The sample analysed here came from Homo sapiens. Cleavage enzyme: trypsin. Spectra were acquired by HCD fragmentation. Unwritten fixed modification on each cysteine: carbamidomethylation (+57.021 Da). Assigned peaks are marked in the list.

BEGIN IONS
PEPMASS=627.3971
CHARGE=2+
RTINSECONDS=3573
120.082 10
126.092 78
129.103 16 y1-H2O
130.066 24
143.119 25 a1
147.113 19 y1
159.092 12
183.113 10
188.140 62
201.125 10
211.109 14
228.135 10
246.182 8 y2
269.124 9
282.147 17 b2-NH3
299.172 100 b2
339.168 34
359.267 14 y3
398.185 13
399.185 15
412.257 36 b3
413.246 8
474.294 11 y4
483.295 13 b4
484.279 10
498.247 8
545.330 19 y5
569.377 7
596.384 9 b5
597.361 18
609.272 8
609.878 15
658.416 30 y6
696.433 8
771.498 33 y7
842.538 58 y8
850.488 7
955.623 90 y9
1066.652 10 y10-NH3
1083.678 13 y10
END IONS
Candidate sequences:
1) (+42.01)-KQLAILADLVK (80%)
2) K(+42.01)QLAILADLVK (15%)
Protein's organism: Homo sapiens